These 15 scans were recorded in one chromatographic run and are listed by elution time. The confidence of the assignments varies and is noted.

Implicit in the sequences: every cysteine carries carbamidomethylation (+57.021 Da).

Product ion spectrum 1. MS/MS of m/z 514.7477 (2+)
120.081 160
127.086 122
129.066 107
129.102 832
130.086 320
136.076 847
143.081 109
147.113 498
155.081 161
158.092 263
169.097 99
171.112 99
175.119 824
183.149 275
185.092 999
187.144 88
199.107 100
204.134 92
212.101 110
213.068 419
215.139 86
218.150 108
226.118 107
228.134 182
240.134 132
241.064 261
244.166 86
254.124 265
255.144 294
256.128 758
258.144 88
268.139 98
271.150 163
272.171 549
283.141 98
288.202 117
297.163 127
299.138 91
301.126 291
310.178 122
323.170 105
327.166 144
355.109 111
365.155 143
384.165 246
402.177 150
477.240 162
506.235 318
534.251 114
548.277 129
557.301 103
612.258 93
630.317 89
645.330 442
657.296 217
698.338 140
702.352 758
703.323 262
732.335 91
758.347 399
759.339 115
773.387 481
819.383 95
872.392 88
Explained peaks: none made
Peptide matches: none found

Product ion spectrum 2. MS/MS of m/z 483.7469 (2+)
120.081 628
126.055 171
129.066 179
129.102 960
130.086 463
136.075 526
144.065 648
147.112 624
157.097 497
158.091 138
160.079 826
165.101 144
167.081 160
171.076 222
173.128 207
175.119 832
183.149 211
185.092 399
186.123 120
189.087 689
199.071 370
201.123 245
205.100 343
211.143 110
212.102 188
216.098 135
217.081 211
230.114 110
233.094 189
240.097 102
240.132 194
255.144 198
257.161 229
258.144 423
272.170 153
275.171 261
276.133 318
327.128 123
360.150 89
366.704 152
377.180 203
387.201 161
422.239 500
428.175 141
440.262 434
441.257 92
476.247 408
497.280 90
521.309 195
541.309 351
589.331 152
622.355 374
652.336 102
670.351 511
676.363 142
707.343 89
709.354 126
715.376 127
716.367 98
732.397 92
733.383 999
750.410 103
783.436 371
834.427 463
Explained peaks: y1 = 147.11, y2 = 275.17, y3 = 422.24, y4 = 521.31, y5 = 622.36, y6 = 750.41, b2 = 217.08, y1-H2O = 129.10, y1-NH3 = 130.09, y2-H2O = 257.16, y2-NH3 = 258.14, y6-H2O = 732.40, y6-NH3 = 733.38, y6-H2O++ = 366.70, y7-NH3 = 834.43, b2-H2O = 199.07, b3-H2O = 327.13, b4-H2O = 428.18, a2 = 189.09, internal QTVF = 476.25, Imm-F = 120.08
Peptide matches:
#1 DTQTVFQK 0.98
Looks chimeric with: SPLETPAPR, 2+, precursor 484.26. Ions: y1 = 175.12, b2 = 185.09, y2 = 272.17, y4 = 440.26, y5 = 541.31, y6 = 670.35, y7 = 783.44

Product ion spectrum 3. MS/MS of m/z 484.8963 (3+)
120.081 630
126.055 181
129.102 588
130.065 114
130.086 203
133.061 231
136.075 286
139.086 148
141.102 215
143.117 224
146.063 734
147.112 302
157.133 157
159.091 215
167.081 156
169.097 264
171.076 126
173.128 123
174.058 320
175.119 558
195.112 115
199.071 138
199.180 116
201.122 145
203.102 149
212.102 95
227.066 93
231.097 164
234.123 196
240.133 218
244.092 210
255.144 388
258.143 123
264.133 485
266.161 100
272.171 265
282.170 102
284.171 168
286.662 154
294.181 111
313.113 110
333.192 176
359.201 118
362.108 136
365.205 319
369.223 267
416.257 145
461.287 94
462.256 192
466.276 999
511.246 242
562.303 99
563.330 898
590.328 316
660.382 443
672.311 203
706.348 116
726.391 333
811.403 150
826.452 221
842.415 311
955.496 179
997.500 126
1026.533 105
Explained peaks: none made
Peptide matches: unidentified

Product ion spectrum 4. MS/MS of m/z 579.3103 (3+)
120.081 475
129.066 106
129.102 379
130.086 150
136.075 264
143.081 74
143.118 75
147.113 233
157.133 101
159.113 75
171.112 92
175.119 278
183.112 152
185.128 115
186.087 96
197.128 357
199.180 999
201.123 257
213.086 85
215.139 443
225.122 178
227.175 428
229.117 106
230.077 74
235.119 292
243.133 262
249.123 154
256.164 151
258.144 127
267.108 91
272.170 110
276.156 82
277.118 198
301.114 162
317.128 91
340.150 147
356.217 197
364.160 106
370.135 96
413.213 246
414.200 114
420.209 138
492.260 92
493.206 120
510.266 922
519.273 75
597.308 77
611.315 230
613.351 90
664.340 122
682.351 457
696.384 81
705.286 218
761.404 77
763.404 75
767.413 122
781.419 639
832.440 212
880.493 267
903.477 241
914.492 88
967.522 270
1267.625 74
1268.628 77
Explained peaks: none made
Peptide matches: none found

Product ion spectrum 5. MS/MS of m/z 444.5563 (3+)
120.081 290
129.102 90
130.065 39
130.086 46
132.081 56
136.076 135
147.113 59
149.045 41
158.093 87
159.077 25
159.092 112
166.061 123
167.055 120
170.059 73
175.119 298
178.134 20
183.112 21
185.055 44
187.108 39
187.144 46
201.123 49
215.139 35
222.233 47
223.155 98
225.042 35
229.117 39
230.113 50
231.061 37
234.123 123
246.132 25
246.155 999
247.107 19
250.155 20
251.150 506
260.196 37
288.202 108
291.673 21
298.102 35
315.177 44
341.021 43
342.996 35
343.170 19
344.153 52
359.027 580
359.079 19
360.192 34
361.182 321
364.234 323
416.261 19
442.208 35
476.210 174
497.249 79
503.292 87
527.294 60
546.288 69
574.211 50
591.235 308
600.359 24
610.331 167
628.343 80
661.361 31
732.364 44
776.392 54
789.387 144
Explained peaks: none made
Peptide matches: no reliable match

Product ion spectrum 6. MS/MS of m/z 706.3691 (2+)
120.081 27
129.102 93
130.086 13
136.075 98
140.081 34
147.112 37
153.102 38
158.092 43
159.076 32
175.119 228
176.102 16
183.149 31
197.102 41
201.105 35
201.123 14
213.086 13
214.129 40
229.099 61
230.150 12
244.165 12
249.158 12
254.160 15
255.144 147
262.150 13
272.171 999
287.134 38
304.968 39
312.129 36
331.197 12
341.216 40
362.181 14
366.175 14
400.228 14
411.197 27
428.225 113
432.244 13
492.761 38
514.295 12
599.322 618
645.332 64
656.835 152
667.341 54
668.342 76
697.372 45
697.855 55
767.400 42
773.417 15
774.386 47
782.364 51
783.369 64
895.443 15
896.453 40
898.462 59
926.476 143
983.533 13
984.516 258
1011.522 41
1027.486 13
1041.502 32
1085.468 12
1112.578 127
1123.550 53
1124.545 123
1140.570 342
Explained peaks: none made
Peptide matches: unidentified

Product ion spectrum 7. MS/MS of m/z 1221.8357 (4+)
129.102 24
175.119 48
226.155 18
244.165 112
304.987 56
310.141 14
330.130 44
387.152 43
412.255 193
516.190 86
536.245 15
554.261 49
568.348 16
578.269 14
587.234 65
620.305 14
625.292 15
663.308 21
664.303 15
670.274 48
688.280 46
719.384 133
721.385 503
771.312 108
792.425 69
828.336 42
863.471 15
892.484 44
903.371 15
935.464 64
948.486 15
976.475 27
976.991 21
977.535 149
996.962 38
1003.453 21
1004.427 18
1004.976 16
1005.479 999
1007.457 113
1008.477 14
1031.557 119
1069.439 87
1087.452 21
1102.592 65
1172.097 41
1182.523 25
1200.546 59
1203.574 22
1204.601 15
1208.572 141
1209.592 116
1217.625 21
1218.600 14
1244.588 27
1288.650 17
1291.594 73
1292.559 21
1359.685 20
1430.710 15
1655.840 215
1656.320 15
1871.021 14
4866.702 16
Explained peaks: none made
Peptide matches: no confident match

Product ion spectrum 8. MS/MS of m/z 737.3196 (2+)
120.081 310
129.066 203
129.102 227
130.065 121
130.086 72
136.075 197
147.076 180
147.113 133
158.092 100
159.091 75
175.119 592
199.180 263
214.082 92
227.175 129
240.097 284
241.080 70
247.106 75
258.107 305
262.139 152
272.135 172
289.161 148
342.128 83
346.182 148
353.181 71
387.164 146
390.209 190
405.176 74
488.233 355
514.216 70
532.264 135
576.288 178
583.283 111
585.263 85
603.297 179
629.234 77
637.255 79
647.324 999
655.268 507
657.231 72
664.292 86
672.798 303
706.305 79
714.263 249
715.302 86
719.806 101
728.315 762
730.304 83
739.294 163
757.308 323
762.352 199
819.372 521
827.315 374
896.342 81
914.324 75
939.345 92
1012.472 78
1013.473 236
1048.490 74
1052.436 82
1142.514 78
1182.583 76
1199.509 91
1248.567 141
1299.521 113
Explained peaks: none made
Peptide matches: unassigned

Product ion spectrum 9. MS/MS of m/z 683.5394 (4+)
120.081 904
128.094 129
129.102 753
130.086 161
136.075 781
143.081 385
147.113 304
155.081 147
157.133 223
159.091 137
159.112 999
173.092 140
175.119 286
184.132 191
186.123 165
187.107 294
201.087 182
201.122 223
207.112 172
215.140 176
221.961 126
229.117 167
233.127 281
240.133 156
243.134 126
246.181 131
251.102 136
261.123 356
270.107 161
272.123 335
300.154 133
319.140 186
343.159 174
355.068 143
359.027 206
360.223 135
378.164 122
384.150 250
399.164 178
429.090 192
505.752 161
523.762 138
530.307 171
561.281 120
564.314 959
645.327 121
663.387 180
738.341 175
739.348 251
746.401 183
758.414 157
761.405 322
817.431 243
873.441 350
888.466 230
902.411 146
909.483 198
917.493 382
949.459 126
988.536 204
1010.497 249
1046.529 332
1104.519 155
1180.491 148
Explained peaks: none made
Peptide matches: unidentified

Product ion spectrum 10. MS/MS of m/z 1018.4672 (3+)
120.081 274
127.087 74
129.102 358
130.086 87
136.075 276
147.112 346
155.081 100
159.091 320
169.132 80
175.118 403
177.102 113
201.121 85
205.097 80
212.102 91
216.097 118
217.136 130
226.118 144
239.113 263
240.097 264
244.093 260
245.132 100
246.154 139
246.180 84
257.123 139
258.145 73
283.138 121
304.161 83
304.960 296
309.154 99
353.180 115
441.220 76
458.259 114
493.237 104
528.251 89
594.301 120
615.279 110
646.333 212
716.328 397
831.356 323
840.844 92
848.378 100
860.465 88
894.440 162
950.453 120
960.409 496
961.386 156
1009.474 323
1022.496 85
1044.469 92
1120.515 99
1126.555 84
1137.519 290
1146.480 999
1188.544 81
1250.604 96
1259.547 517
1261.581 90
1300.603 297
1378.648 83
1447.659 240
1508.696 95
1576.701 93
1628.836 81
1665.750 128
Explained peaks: none made
Peptide matches: no peptide assigned

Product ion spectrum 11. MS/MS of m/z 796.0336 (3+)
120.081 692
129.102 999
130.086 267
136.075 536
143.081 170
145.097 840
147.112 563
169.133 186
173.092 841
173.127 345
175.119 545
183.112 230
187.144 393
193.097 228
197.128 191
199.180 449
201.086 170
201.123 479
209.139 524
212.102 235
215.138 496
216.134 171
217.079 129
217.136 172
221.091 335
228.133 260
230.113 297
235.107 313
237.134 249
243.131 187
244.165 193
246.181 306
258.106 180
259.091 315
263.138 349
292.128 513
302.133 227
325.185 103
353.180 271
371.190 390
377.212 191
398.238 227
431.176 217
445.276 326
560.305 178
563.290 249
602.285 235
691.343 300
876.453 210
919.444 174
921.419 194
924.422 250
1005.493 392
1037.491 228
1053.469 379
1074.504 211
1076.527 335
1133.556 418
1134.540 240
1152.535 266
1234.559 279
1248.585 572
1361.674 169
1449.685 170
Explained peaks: none made
Peptide matches: no confident match

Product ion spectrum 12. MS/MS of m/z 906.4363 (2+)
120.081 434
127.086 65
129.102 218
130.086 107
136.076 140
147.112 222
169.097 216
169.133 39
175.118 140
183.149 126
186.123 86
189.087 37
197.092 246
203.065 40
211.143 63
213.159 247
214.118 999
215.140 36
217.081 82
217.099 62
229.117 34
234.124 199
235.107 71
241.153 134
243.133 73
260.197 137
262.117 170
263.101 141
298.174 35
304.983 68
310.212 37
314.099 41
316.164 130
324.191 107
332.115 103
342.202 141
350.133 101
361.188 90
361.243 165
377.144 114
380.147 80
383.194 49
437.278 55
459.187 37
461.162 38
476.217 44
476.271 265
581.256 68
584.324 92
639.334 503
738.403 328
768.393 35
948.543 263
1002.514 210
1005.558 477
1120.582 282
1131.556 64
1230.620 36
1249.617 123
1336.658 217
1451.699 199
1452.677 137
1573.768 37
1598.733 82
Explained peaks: none made
Peptide matches: unidentified

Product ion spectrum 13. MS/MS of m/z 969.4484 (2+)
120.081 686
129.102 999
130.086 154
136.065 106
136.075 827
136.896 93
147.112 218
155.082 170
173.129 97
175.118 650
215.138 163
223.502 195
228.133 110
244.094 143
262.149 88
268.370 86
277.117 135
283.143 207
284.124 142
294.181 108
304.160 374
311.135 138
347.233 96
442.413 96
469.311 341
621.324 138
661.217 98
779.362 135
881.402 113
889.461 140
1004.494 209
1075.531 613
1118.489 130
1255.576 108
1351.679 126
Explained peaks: none made
Peptide matches: no confident match

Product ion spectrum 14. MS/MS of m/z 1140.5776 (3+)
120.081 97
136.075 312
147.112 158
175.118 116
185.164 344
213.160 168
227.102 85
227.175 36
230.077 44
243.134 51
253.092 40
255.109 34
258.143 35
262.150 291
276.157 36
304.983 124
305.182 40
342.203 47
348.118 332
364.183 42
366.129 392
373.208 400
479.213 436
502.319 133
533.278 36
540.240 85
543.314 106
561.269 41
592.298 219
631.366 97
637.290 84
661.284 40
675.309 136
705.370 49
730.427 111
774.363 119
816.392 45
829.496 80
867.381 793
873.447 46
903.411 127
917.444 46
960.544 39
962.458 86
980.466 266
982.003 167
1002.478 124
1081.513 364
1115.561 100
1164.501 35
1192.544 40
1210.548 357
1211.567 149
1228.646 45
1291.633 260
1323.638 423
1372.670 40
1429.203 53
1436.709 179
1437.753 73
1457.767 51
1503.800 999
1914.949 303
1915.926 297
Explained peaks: none made
Peptide matches: no reliable match

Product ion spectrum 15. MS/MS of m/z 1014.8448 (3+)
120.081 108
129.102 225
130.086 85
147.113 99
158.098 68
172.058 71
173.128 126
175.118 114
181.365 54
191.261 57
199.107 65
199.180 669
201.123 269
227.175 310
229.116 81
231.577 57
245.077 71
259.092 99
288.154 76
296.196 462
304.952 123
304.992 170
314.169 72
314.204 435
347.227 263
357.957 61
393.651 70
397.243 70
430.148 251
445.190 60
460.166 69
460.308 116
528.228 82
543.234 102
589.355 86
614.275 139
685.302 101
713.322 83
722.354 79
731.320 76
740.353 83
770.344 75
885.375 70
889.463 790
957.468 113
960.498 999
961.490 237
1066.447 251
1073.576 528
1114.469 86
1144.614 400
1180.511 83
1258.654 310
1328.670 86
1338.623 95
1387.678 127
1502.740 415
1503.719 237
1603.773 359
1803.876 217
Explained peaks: none made
Peptide matches: not identified
Seems to contain ions of: LISLTDENALAGNEELTVK, 2+, precursor 1015.53. Ions: y1 = 147.11, b2 = 227.18, y3 = 347.23, y5 = 589.36, y8 = 889.46, y9 = 960.50, y11 = 1144.61, y14 = 1502.74, y15 = 1603.77

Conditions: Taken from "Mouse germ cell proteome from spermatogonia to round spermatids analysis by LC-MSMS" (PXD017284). The material is from Mus musculus. Experimental condition: material: male germ cells; time: round spermatids; fraction: fraction 1. Proteolysis was carried out with trypsin. Spectra from Q Exactive HF, fragmentation method HCD.